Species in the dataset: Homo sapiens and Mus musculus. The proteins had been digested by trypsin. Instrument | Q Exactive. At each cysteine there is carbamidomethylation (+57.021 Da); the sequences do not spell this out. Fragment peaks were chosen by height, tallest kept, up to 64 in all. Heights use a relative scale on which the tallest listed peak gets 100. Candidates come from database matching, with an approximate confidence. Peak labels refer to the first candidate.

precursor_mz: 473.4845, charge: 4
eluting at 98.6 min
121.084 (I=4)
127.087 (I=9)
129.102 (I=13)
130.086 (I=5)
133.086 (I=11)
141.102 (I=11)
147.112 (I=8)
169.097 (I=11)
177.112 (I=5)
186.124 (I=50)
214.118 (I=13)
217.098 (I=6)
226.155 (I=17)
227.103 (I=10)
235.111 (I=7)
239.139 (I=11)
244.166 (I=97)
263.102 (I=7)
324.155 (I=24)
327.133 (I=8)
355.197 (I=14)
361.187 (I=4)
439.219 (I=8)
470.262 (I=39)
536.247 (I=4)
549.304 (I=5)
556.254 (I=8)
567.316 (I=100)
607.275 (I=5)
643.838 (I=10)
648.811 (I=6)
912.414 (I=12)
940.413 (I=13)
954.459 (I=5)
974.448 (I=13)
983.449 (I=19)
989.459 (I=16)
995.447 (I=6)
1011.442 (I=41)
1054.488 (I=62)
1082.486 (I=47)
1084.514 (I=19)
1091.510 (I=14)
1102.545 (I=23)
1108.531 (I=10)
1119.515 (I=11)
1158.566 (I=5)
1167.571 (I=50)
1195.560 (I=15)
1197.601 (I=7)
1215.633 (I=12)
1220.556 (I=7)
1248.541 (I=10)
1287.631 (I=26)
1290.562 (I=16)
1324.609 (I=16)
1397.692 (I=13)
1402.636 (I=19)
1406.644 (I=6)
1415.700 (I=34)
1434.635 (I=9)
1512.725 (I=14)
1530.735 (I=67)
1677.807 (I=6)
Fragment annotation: none
Candidates, best first: none found
Precursor neutral mass: 1889.909 Da